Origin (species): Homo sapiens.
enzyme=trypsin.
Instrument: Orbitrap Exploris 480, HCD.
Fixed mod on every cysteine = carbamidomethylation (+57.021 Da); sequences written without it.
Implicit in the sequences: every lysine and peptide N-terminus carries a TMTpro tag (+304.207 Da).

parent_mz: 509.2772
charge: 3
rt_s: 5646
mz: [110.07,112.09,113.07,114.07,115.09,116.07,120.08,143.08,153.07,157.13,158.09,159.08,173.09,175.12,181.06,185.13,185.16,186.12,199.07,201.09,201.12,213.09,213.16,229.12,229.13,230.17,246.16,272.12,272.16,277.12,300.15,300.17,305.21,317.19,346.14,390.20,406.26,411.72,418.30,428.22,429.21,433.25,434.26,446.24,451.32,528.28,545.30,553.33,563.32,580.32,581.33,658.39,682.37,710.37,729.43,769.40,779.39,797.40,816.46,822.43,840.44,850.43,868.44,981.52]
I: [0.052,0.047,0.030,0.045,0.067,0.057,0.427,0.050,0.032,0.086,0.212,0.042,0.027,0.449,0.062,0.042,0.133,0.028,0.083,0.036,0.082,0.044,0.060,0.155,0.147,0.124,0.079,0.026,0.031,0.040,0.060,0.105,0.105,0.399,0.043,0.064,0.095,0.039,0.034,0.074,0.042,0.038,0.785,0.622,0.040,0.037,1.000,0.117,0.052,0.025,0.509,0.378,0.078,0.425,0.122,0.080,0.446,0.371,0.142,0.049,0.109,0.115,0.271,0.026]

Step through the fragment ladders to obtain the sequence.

Precursor m/z 509.2772, charge 3+, neutral mass 1524.810 Da.

y series, read from the C-terminus, beginning at water plus a proton (19.018):
y1 175.12: +156.10 = R
y2 246.16: +71.04 = A
y3 317.19: +71.03 = A
y4 446.24: +129.05 = E
y5 545.30: +99.06 = V
y6 658.39: +113.09 = L/I
y7 729.43: +71.04 = A
y8 816.46: +87.03 = S
Last y ion to MH+: 709.36 = a gap (residues unknown)

b ladder, read from the N-terminal end, beginning with a proton (1.007):
b1 434.26: +433.25 = E with the terminal +304.21
b2 581.33: +147.07 = F
b3 710.37: +129.04 = E
b4 797.40: +87.03 = S
b5 868.44: +71.04 = A
b6 981.52: +113.08 = L/I

The peptide assignment is EFESAIVEAAR, for which the calculated mass is 1524.811 Da. Telling L from I takes more than these masses.

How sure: secure, 99%
Annotated peaks: 112.09 [imm R-NH3]; 115.09 [int AA-CO]; 120.08 [imm F]; 143.08 [int AA]; 157.13 [int AI-CO]; 158.09 [y_1-NH3]; 159.08 [int SA]; 173.09 [int EA-CO]; 175.12 [y_1]; 185.13 [int AI]; 185.16 [int IV-CO]; 201.09 [int EA]; 201.12 [int VE-CO]; 213.16 [int IV]; 229.12 [int VE]; 229.13 [y_2-NH3]; 246.16 [y_2]; 272.12 [int EAA]; 272.16 [int SAI]; 277.12 [int FE]; 300.15 [int VEA]; 300.17 [y_3-NH3]; 305.21 [intact tag]; 317.19 [y_3]; 406.26 [a_1]; 428.22 [y_4-H2O]; 429.21 [y_4-NH3]; 434.26 [b_1]; 446.24 [y_4]; 528.28 [y_5-NH3]; 545.30 [y_5]; 553.33 [a_2]; 563.32 [b_2-H2O]; 581.33 [b_2]; 658.39 [y_6]; 682.37 [a_3]; 710.37 [b_3]; 729.43 [y_7]; 769.40 [a_4]; 779.39 [b_4-H2O]; 797.40 [b_4]; 816.46 [y_8]; 840.44 [a_5]; 850.43 [b_5-H2O]; 868.44 [b_5]; 981.52 [b_6]